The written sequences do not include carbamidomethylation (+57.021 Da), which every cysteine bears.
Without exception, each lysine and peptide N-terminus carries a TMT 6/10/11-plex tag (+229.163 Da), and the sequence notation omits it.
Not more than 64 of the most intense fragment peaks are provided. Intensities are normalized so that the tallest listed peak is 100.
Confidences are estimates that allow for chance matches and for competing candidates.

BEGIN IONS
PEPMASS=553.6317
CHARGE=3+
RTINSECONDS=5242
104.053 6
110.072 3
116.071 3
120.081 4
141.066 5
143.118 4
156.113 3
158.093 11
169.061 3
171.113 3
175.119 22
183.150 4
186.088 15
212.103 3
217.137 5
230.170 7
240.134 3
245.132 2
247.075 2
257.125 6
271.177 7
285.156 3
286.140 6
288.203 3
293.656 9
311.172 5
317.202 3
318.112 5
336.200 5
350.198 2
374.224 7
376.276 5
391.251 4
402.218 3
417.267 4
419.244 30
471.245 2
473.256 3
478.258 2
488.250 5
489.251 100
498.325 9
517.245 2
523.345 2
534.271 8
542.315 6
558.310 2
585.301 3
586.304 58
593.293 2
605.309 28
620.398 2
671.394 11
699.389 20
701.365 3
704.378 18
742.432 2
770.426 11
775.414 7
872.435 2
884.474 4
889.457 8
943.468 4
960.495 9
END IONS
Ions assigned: imm(M) at 104.053 | int AV-CO at 143.118 | y1-NH3 at 158.093 | int AV at 171.113 | y1 at 175.119 | int AN at 186.088 | int ML-CO at 217.137 | cleaved tag at 230.170 | int ML at 245.132 | int DM at 247.075 | int ANA at 257.125 | y2-NH3 at 271.177 | int NAV at 285.156 | int VAD at 286.140 | y2 at 288.203 | b1 at 317.202 | int ADM at 318.112 | b2 at 374.224 | y3-NH3 at 402.218 | y3 at 419.244 | b3-H2O at 471.245 | b3 at 489.251 | y4-NH3 at 517.245 | y4 at 534.271 | a4 at 558.310 | b4 at 586.304 | y5 at 605.309 | a5 at 671.394 | b5 at 699.389 | y6 at 704.378 | a6 at 742.432 | b6 at 770.426 | y7 at 775.414 | y8-NH3 at 872.435 | b7 at 884.474 | y8 at 889.457 | y9-NH3 at 943.468 | y9 at 960.495
Rank 1: SGDPIANAVADMLR (confidence 0.99)
Modifications: only the fixed ones | Molecular formula: C67[13C]4H120N19[15N]O23S | Calculated mass: 1657.8660 Da | Intensity explained: 81% | Protein: Tropomodulin-4 (Tmod4, Q9JLH8) | Protein's organism: Mus musculus | Observed mass: 1657.873 Da | Residues the ladder does not order: none

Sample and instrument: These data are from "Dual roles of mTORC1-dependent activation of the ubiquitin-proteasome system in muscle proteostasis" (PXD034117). Taxonomy: Mus musculus. Proteomics of mouse muscle with chronic mTORC1 stimulation through muscle-specific Tsc1 deletion, with or without PKB/Akt stimulation, compared with controls. The study tests how mTORC1 drives ubiquitin-proteasome system stimulation and muscle atrophy. The digestion used trypsin. The peptides were measured on Q Exactive HF.